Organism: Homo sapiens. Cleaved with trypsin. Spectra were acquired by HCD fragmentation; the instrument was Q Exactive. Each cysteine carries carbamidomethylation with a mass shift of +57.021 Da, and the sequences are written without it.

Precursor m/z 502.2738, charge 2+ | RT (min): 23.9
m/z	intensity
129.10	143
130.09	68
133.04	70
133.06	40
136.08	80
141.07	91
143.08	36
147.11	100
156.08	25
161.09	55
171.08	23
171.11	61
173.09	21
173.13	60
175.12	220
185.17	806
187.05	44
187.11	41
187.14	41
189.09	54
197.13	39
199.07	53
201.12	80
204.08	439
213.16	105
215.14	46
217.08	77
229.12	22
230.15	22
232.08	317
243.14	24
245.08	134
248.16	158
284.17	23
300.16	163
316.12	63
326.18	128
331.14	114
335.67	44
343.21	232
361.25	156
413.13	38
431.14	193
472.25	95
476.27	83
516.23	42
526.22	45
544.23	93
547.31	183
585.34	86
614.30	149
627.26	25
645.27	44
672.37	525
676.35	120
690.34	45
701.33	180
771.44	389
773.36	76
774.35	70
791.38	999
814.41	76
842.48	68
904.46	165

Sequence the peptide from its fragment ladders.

Converting the precursor at m/z 502.2738 (2+) to neutral mass gives 1002.533 Da.

Starting from water plus a proton (19.018), the y series reads from the C-terminus:
y1 147.11: +128.09 = K
y2 248.16: +101.05 = T
y3 361.25: +113.09 = L/I
y4 476.27: +115.02 = a gap consistent with D
y5 547.31: +71.04 = A
y6 676.35: +129.04 = E
y7 791.38: +115.03 = D
y8 904.46: +113.08 = L/I
From the last y ion to the intact peptide (MH+): 99.08 = V

Result: VLDEA<115.02>LTK, incomplete where a mass is shown. I and L are not distinguished.

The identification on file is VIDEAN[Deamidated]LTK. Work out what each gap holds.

115.02 Da is N[Deamidated], whose residues add up to 115.027.
Its calculated mass is 1002.523 Da, and the precursor gives 1002.533.

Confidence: highly likely, 90%
Peak annotations:
y7 791.38
a2 185.17
internal-DEAN[Deamidated] 431.14
y5 547.31
y8 904.46
internal-AN[Deamidated]L 300.16
y2 248.16
y3 361.25
y1-H2O 129.10
y6 676.35
b2 213.16
y1 147.11
y4 476.27
y7-NH3 774.35
y1-NH3 130.09
internal-DEA 316.12
y2-H2O 230.15